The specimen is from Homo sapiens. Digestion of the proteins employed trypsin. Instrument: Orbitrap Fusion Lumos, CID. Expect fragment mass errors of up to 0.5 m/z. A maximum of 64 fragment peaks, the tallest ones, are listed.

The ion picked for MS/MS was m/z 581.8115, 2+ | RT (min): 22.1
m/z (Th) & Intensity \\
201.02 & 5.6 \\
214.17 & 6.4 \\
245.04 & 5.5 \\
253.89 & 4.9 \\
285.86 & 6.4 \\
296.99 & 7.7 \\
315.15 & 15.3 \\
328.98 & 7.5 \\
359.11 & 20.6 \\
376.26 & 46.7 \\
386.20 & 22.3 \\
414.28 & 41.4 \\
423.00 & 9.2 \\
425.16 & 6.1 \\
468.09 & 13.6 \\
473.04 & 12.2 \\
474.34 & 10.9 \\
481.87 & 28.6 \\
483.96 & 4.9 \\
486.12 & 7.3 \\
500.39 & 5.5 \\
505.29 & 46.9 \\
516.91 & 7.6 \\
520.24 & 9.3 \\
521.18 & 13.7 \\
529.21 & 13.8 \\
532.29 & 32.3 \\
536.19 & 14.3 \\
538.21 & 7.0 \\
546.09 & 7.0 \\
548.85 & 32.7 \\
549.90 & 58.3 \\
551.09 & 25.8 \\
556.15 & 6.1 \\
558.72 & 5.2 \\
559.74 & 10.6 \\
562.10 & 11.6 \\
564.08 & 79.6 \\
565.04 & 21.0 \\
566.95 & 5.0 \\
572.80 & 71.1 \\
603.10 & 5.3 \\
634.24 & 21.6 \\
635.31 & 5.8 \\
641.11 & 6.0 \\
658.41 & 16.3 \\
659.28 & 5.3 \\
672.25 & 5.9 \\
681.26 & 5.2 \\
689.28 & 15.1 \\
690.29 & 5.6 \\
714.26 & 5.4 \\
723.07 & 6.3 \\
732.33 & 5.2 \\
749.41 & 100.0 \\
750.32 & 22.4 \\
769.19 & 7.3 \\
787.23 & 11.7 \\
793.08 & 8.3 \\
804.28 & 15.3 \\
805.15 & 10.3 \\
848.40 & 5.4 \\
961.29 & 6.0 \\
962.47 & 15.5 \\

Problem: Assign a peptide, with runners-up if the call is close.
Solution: VTNVDEEK[+229.1629] (high, 99%)

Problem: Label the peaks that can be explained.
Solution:
  201.02 b2
  315.15 b3
  376.26 y1
  386.20 a4
  414.28 b4
  481.87 y6(2+)
  505.29 y2
  529.21 b5
  532.29 y7(2+)
  572.80 parent-H2O(2+)
  634.24 y3
  635.31 y3+i
  658.41 b6
  659.28 b6+i
  732.33 y4-NH3
  749.41 y4
  750.32 y4+i
  787.23 b7
  848.40 y5
  962.47 y6

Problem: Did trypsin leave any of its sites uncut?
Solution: None present.

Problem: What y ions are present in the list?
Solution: y1, y2, y3, y4, y5, y6 and y7.

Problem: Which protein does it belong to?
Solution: Protein RRP5 homolog (PDCD11, Q14690), residues 783 to 790.

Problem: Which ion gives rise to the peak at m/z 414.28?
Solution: m/z 414.28 = b4; the first 4 residues (VTNV), charge 1+.